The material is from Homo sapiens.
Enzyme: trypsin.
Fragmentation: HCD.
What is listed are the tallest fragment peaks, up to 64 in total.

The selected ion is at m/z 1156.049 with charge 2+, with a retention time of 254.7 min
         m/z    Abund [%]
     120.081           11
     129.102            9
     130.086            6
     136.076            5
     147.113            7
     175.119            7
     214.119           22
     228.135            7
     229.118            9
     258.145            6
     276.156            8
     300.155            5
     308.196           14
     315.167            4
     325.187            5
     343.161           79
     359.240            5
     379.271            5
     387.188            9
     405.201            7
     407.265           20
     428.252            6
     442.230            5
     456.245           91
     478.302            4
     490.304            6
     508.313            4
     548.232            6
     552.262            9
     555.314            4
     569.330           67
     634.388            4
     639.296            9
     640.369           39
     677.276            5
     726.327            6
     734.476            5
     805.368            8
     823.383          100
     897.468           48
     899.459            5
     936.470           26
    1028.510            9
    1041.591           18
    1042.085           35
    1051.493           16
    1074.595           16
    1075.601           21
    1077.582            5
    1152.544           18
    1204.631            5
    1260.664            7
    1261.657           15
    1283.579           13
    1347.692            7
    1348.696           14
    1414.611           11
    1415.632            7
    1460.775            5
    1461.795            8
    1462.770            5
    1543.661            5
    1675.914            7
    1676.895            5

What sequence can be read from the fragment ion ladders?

At charge 2+, a precursor m/z of 1156.049 gives a neutral mass of 2310.083 Da.

y series, C-terminal residue first, counted from water plus a proton (19.018):
y1 147.113: +128.095 = K
y2 276.156: +129.043 = E
y3 405.201: +129.045 = E
y4 552.262: +147.061 = F
y5 639.296: +87.034 = S
y6 726.327: +87.031 = S
y7 823.383: +97.056 = P
y8 936.470: +113.087 = L/I
y9 1051.493: +115.023 = D
y10 1152.544: +101.051 = T
y11 1283.579: +131.035 = M
y12 1414.611: +131.032 = M
y13 1543.661: +129.050 = E
Intact peptide (MH+) less the final y ion: 767.43 = a gap, left open

With a proton (1.007) as the starting point, the b ladder from the N-terminus reads:
b2 214.119: +213.112 = maybe G + R, or N + V; order not shown
b3 343.161: +129.042 = E
b4 456.245: +113.084 = L/I
b5 569.330: +113.085 = L/I
b6 640.369: +71.039 = A
b8 897.468: +257.099 = maybe A + W, or C(+57.02) + P, or E + Q; order not shown
b9 1028.510: +131.042 = M

Across the two ladders, b 640.369 to the complement of y 1543.661: 128.07 = Q

Result: <213.112>ELLAQEMMTDLPSSFEEK, incomplete where a mass is shown. L = Leu or Ile.

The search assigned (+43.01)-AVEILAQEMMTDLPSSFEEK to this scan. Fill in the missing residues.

213.112 = (+43.01)-AV (calculated 213.111)
The peptide's calculated mass is 2310.076 Da.

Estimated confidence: confident, 99%
Peaks accounted for:
120.081	imm. F
129.102	y1-H2O
130.086	y1-NH3
147.113	y1
214.119	b2
229.118	internal-VE
258.145	y2-H2O
276.156	y2
315.167	a3
343.161	b3
387.188	y3-H2O
405.201	y3
428.252	a4
442.230	internal-LAQE
456.245	b4
548.232	internal-PSSFE
552.262	y4
569.330	b5
639.296	y5
640.369	b6
677.276	internal-PSSFEE
726.327	y6
805.368	y7-H2O
823.383	y7
897.468	b8
936.470	y8
1028.510	b9
1051.493	y9
1152.544	y10
1283.579	y11
1414.611	y12
1543.661	y13